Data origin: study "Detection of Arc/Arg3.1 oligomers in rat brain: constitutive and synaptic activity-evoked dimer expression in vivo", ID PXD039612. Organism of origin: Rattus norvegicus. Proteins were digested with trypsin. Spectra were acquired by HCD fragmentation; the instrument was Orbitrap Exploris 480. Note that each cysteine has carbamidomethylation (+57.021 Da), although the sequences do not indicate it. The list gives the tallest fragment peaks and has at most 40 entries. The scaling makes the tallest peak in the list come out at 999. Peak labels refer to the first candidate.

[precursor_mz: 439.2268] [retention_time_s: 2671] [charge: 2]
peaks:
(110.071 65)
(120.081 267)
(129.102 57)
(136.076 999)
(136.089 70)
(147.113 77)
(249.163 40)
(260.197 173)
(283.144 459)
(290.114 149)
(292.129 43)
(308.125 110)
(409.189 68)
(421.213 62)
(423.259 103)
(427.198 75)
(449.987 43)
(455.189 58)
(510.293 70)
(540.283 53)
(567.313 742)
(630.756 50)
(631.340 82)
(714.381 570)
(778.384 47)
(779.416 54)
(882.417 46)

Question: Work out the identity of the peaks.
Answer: 120.081 = F immonium; 129.102 = y1-18; 136.076 = Y immonium; 147.113 = y1; 260.197 = y2; 283.144 = a2; 290.114 = int. GSY-18; 292.129 = int. FGS; 308.125 = int. GSY; 423.259 = y3; 427.198 = a4; 455.189 = b4; 510.293 = y4; 567.313 = y5; 714.381 = y6

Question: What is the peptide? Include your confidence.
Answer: YFGSYLK
Posterior probability: 99%

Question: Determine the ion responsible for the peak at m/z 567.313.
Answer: Identity of m/z 567.313: y5 - the last 5 residues (GSYLK), charge 1+.

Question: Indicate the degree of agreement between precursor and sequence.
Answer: Calculated m/z: 439.2264; error: +1.0 ppm.